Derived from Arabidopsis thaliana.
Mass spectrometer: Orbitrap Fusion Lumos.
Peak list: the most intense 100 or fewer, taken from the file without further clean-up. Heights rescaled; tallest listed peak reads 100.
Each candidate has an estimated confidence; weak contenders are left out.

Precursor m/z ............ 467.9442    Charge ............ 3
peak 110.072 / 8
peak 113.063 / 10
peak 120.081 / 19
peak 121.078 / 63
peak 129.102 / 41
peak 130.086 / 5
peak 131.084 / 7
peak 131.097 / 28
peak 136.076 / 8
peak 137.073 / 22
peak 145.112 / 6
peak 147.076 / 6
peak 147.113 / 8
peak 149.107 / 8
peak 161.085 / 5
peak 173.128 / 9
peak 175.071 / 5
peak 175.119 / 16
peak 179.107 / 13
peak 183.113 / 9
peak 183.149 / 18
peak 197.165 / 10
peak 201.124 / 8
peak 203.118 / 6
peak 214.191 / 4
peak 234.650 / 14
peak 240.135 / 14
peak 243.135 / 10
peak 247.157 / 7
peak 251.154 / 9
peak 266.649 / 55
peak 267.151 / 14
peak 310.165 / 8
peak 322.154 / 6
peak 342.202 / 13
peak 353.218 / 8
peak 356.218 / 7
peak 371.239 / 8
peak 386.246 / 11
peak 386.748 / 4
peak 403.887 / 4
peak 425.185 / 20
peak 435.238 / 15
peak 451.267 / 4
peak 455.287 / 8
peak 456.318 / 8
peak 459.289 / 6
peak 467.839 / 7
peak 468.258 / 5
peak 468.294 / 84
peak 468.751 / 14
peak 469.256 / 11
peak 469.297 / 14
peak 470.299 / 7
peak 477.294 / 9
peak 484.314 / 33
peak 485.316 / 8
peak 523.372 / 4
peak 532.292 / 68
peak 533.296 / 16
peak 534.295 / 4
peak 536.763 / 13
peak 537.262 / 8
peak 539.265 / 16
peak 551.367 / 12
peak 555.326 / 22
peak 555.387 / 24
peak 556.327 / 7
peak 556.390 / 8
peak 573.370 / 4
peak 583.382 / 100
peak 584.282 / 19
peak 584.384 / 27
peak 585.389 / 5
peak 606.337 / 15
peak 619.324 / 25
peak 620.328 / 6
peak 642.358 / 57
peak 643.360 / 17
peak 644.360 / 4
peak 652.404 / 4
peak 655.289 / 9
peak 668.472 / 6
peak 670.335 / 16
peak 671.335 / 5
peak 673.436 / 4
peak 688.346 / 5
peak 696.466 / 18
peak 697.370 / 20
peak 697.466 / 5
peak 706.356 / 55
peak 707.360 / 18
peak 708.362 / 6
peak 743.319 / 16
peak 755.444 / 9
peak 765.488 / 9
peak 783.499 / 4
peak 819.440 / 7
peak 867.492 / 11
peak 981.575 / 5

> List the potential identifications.
1. KIELVISSPLM[Oxidation]R (99%)

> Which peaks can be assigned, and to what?
175.119  y1
322.154  y2
435.238  y3
532.292  y4
266.649  y4^2
619.324  y5
310.165  y5^2
706.356  y6
819.440  y7
484.314  b4
583.382  b5
696.466  b6
783.499  b7
371.239  y3-64
468.294  y4-64
234.650  y4-64^2
555.326  y5-64
642.358  y6-64
688.346  y6-18
755.444  y7-64
353.218  b3-18
765.488  b7-18
214.191  a2
456.318  a4
555.387  a5
668.472  a6
342.202  internal ELV
356.218  internal IEL
455.287  internal IELV
267.151  y4^2+i
469.297  y4-64+i
470.299  y4-64+2i
485.316  b4+i
533.296  y4+i
534.295  y4+2i
556.327  y5-64+i
556.390  a5+i
584.384  b5+i
585.389  b5+2i
620.328  y5+i
643.360  y6-64+i
644.360  y6-64+2i
697.466  b6+i
707.360  y6+i
708.362  y6+2i

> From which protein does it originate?
Phosphoglycerate mutase-like protein 1 (At5g64460, Q9FGF0), residues 72 to 83.